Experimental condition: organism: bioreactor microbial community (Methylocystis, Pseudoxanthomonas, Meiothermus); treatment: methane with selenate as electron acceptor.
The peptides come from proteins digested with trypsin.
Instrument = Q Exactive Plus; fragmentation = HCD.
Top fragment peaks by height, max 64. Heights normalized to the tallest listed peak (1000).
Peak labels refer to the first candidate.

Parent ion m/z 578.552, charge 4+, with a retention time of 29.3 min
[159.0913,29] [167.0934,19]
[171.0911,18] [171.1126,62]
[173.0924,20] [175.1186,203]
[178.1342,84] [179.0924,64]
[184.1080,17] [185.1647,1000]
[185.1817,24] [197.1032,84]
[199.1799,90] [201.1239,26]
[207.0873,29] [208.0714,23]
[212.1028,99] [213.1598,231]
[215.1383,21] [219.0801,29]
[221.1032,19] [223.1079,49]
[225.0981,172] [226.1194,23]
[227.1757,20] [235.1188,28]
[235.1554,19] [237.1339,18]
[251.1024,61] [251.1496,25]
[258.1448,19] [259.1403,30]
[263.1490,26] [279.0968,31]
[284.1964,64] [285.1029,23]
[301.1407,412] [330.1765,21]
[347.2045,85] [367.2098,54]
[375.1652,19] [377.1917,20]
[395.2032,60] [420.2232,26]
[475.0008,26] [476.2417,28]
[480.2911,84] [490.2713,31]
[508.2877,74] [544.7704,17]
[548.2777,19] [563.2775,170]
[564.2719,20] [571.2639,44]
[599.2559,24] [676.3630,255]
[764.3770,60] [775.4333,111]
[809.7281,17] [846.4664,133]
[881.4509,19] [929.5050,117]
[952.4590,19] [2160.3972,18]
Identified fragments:
a2: 185.1647
y6: 676.3630
b2: 213.1598
y1: 175.1186
int(SH): 225.0981
y5: 563.2775
y8: 846.4664
y9-CH4SO: 929.5050
y7: 775.4333
int(PN): 212.1028
int(IL-CO): 199.1799
y3: 347.2045
int(SH-CO): 197.1032
int(ILG): 284.1964
int(LG): 171.1126
int(YS): 251.1024
int(GLSH): 395.2032
int(YS-CO): 223.1079
y2-NH3: 259.1403
int(M(ox)A): 219.0801
int(SH-H2O): 207.0873
int(HP): 235.1188
y4: 476.2417
int(LS): 201.1239
int(PNYSH): 599.2559
int(HM(ox)): 285.1029
y3-NH3: 330.1765
int(AT): 173.0924
int(IL): 227.1757
int(GLS): 258.1448
int(PNY): 375.1652
int(PN-CO): 184.1080
Sequence: VILGLSHPNYSHM(ox)AVLSEATR
Probability: 0.85
Close rivals: something else (0.15)
Chemical formula: C101H163N29O31S; Matched intensity: 71%; Bond coverage: 8 of 20; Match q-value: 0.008; Protein: DUF3501 family protein (F7D13_15800, A0ABX6ELH6); Precursor neutral mass: 2310.179 Da